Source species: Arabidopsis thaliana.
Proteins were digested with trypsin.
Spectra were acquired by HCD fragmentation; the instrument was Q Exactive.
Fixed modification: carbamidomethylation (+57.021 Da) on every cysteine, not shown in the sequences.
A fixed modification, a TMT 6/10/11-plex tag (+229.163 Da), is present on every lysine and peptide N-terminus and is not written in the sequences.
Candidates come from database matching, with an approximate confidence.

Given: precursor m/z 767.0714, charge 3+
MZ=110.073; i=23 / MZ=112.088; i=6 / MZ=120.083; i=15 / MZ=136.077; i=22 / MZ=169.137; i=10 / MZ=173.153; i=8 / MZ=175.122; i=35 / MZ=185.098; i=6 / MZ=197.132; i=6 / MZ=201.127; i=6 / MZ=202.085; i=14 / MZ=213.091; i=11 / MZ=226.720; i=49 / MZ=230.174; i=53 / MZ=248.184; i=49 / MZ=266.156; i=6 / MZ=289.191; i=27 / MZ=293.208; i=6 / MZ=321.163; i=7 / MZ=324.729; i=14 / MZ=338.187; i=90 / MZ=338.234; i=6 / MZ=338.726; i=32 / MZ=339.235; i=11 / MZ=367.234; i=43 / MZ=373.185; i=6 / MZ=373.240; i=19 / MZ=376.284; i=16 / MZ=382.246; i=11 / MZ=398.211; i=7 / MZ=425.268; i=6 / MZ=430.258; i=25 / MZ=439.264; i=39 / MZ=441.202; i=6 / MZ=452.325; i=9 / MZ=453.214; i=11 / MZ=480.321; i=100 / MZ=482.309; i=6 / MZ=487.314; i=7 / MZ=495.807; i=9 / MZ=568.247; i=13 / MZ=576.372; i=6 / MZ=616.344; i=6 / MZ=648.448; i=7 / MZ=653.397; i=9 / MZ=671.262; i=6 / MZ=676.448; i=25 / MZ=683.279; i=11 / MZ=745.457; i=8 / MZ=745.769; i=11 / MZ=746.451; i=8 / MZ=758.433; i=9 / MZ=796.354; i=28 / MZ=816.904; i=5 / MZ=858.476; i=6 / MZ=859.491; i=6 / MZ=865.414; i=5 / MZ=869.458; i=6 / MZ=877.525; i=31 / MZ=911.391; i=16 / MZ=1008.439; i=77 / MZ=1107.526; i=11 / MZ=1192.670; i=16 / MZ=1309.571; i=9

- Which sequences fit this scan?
  HLPVSNISDVPDLDDDYR (confident)

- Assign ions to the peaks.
  175.12 y_1; 338.19 y_2; 453.21 y_3; 568.25 y_4; 683.28 y_5; 796.35 y_6; 911.39 y_7; 1008.44 y_8; 1107.53 y_9; 1309.57 y_11; 367.23 b_1; 480.32 b_2; 289.19 b_3(2+); 676.45 b_4; 338.73 b_4(2+); 382.25 b_5(2+); 877.53 b_6; 439.26 b_6(2+); 495.81 b_7(2+); 1192.67 b_9; 321.16 y_2-17; 745.46 b_5-18; 373.24 b_5-18(2+); 430.26 b_6-18(2+); 339.24 a_1; 452.33 a_2; 648.45 a_4; 169.14 internal PV-28; 185.10 internal PD-28; 197.13 internal PV; 201.13 internal IS; 202.09 internal SN; 213.09 internal PD; 398.21 internal PVSN; 441.20 internal PDLD; 671.26 internal PDLDDD; 110.07 imm. H; 112.09 imm. R-17; 136.08 imm. Y; 230.17 whole tag; 746.45 b_5-18+i